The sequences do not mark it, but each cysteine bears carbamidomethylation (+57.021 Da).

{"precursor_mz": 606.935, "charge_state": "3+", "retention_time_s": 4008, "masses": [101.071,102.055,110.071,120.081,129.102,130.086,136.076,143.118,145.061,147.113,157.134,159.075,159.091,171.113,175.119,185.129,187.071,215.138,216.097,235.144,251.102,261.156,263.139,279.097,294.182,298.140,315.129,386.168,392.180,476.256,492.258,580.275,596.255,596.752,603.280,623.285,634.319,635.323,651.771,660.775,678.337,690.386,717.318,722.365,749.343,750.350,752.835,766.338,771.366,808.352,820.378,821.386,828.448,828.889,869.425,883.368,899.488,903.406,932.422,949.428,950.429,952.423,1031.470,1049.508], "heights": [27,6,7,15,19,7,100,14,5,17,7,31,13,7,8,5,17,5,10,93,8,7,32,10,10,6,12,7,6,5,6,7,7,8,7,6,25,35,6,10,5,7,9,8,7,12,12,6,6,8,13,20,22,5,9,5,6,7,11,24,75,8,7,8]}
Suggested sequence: DAQALECGAHWSMSQK, 0.98
Molecular formula: C75H115N23O26S2; Calculated monoisotopic mass: 1817.7825 Da; Intensity explained: 26%; Bond coverage: 9 of 15; Observed mass: 1817.783 Da; Stretches of unproven order: D1-A2, G8-A9, H10-W11, S12-Q15
Fragment matches:
y1: 147.113
y5: 580.275
y7: 903.406
y9: 1031.470
y10++: 596.255
y11++: 660.775
y12++: 717.318
y13++: 752.835
b2: 187.071
b3: 315.129
b4: 386.168
y1-H2O: 129.102
y1-NH3: 130.086
y11-H2O++: 651.771
y14-NH3++: 808.352
a2: 159.075
immonium Q: 101.071
immonium E: 102.055
immonium H: 110.071
immonium W: 159.091
y10++ M+1: 596.752

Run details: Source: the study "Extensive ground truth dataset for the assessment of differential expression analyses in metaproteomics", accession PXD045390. Protease: trypsin. Fragmentation: HCD; instrument: Orbitrap Exploris 480.